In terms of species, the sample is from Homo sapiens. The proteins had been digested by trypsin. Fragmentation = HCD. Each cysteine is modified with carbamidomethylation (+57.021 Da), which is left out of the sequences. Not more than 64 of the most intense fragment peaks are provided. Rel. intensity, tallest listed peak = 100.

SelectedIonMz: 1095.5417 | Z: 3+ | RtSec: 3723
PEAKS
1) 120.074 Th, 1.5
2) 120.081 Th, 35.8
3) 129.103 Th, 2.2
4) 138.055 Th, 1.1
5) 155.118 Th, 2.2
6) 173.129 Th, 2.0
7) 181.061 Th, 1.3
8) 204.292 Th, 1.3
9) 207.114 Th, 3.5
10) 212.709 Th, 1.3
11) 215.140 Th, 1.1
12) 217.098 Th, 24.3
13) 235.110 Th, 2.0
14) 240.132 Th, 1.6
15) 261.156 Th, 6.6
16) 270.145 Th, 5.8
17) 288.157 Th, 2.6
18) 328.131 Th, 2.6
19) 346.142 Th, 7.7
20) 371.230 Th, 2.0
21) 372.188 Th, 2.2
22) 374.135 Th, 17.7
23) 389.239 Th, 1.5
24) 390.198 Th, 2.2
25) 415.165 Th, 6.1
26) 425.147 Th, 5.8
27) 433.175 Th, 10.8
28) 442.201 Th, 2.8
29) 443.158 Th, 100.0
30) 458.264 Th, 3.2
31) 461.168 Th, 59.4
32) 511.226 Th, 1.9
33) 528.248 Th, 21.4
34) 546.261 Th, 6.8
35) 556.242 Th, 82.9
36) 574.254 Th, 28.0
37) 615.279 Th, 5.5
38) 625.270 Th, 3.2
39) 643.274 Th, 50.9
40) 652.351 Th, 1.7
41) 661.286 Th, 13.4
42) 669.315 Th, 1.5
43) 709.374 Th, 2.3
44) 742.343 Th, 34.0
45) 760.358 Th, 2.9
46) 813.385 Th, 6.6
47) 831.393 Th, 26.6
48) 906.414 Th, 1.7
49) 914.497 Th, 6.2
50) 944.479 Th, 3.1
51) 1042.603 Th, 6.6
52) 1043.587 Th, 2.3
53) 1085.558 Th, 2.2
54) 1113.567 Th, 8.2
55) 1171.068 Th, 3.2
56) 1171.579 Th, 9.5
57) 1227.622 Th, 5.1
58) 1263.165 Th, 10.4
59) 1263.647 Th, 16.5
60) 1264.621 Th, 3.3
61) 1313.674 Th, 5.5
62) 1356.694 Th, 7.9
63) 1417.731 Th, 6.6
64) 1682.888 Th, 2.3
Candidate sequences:
1. (pyro)-QDFSLSVALDGGSMLVTYPYDKPVQTVENK: fairly high, 90%
Share of listed intensity explained: 81%
Order not shown by the fragments: Q1-F3, G11-Y18, P19-D21, P23-V27, N29-K30
Assigned peaks:
- 120.081: immonium F
- 129.103: y1-H2O+
- 207.114: FS-CO internal
- 217.098: FS-H2O internal
- 235.110: FS internal
- 261.156: y2+
- 270.145: SLS-H2O internal
- 288.157: SLS internal
- 346.142: a3+
- 371.230: LSVA internal
- 372.188: y3-H2O+
- 374.135: b3+
- 390.198: y3+
- 433.175: a4+
- 443.158: b4-H2O+
- 461.168: b4+
- 546.261: a5+
- 556.242: b5-H2O+
- 574.254: b5+
- 643.274: b6-H2O+
- 661.286: b6+
- 709.374: y12++
- 742.343: b7-H2O+
- 760.358: b7+
- 813.385: b8-H2O+
- 831.393: b8+
- 914.497: y8+
- 944.479: b9+
- 1042.603: y9+
- 1113.567: y20++
- 1171.068: y21++
- 1227.622: y22++
- 1417.731: y12+